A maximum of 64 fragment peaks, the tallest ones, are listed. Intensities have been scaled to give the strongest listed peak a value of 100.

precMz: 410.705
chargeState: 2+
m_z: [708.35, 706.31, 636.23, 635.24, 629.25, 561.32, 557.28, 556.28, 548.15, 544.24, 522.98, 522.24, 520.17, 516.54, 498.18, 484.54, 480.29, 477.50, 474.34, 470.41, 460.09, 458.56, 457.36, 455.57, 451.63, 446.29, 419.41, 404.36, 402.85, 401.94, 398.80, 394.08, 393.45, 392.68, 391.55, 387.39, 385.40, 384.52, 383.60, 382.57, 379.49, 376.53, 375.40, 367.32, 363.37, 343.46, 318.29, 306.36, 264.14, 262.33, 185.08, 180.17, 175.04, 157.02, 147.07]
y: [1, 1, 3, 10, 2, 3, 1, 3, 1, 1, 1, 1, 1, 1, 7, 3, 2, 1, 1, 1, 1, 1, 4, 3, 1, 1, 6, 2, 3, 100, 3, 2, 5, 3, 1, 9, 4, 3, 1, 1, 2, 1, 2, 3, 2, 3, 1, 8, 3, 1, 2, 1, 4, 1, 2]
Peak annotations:
| m/z | ion |
|---|---|
| 175.04 | y1 +R |
| 306.36 | y2 +M |
| 635.24 | y5 +SEL |
| 498.18 | b5-17 |
| 401.94 | precursor-18(2+) |
| 636.23 | y5 isotope |
Best match: QGSELMR [98%]
Monoisotopic mass: 819.3909 Da
Bond coverage: 3 of 6
From protein: Glucosidase 2 subunit beta (BEMITA_LOCUS9244, A0A9P0AF82)
Protein's organism: Bemisia tabaci

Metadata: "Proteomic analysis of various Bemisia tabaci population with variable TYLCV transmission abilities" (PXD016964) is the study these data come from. Sample organism: Bemisia tabaci. The sample: material: whole adult insects; medium: cotton seedlings. The enzyme used for digestion was trypsin. The mass spectrometer used for acquisition was LTQ Orbitrap Velos. Fragment m/z values are accurate only to about 0.5.